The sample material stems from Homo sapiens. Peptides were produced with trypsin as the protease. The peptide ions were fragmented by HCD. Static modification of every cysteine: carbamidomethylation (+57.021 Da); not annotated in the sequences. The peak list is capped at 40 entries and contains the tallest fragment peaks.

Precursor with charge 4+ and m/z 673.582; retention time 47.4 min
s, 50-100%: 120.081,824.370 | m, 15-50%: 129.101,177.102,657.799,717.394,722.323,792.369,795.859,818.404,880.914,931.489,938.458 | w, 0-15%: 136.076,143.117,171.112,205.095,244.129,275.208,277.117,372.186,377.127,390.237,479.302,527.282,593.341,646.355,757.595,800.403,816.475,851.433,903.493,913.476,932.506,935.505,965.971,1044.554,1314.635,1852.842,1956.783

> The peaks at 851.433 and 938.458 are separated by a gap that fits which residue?
The residue mass of serine (S) is 87.032, which matches the gap of 87.025.

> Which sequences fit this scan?
DKPSVFSGLLGFEDNFSSM(ox)NLDKK
Est. probability: 99%

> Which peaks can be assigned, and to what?
275.208  y2
390.237  y3
851.433  y7
938.458  y8
657.799  y11^2+
722.323  y12^2+
795.859  y13^2+
824.370  y14^2+
880.914  y15^2+
965.971  y17^2+
244.129  b2
527.282  b5
818.404  b8
931.489  b9
129.101  y1-H2O
792.369  y14-CH4SO^2+
372.186  b7-H2O^2+
800.403  b8-H2O
913.476  b9-H2O
903.493  a9
143.117  int. GL-CO
171.112  int. GL
177.102  int. GF-CO
205.095  int. GF
277.117  int. FE
120.081  immonium F

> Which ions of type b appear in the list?
b2, b5, b8 and b9.

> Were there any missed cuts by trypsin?
Yes, 1: after K23.